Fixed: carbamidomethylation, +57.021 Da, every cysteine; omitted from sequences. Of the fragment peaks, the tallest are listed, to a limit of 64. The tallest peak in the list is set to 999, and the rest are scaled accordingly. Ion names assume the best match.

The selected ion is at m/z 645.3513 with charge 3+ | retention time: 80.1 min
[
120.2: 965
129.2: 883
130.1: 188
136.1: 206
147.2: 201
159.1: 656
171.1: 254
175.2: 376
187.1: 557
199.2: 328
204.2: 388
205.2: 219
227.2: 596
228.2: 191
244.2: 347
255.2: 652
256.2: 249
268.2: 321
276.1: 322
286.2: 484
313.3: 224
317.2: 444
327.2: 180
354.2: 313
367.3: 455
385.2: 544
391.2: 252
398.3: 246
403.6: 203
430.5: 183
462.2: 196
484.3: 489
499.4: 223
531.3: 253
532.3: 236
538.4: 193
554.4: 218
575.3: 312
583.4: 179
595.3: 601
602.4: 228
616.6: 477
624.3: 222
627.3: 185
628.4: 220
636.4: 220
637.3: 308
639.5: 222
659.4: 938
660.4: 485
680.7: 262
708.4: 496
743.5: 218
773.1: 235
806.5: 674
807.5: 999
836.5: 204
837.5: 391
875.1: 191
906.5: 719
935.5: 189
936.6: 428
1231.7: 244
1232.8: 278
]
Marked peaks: y1 +K at 147.2, y2 +G at 204.2, y3 +L at 317.2, y4 +I at 430.5, y5 +T at 531.3, y6 +A at 602.4, y7 +G at 659.4, y8 +F at 806.5, y13 at 1231.7, y13++ at 616.6, y14++ +K at 680.7, y18+++ at 583.4, b2 +N(deam)A at 187.1, b3 +G at 244.2, b4 +M(ox) at 391.2, b5 +A at 462.2, b6 +L at 575.3, y1-H2O at 129.2, b11-H2O++ at 499.4, a2 at 159.1, prec-H2O+++ at 639.5, imm. F at 120.2, y7 M+1 at 660.4
Putative IDs:
#1 N(deam)AGM(ox)ALKPGGTLFGATILGK | fairly high
Precursor mass error: -1.1 ppm
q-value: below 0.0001
Measured neutral mass: 1933.032 Da
Residues whose order the peaks leave open: N1-A2, P8-L12

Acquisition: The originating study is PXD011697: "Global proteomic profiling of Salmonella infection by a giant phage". Recorded for this sample: organism: Salmonella enterica serovar Typhimurium; material: cells; medium: M9CA medium with glucose. Proteins were subjected to digestion with trypsin. MS instrument: Orbitrap Fusion Lumos. MS2 resolution: low (0.5 m/z tolerance).